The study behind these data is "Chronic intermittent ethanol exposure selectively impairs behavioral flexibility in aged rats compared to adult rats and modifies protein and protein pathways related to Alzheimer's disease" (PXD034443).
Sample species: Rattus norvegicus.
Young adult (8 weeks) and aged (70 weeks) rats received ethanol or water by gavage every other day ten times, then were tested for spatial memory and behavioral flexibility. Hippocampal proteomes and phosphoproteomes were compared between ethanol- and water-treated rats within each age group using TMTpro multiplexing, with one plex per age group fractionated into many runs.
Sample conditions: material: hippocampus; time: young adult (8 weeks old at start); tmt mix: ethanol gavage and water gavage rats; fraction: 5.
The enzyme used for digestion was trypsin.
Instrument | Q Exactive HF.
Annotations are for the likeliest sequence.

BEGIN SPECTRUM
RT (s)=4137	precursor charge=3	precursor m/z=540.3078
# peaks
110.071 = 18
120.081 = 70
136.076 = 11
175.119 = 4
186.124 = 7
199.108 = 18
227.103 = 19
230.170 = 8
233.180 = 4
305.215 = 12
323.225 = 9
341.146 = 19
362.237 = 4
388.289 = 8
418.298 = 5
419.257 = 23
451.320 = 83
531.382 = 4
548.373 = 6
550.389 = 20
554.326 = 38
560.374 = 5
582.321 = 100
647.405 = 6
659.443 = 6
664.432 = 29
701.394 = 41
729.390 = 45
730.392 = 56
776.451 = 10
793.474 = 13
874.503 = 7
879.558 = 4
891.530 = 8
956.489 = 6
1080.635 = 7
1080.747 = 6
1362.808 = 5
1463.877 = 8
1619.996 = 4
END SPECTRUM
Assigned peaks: 451.320: y1 +K(+304.21), 550.389: y2 +V, 664.432: y3 +N, 793.474: y4 +E, 362.237: b1 +(+304.21)-G, 419.257: b2 +G, 582.321: b3 +Y, 729.390: b4 +F, 647.405: y3-17, 776.451: y4-17, 554.326: a3, 701.394: a4, 199.108: internal PE-28, 227.103: internal PE, 341.146: internal PEN, 120.081: imm(F), 136.076: imm(Y), 305.215: tag ion
Suggested sequence: (+304.21)-GGYFPENVK(+304.21)
Estimated confidence: high
Mods: a TMTpro tag on the N-terminus and a TMTpro tag on K9; Molecular formula: C63[13C]14H117N13[15N]4O20; Error: +0.2 ppm; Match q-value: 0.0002; Source protein: Protein flightless-1 homolog (Flii, Q5RKI5); Location: 22-30; Observed mass: 1617.902 Da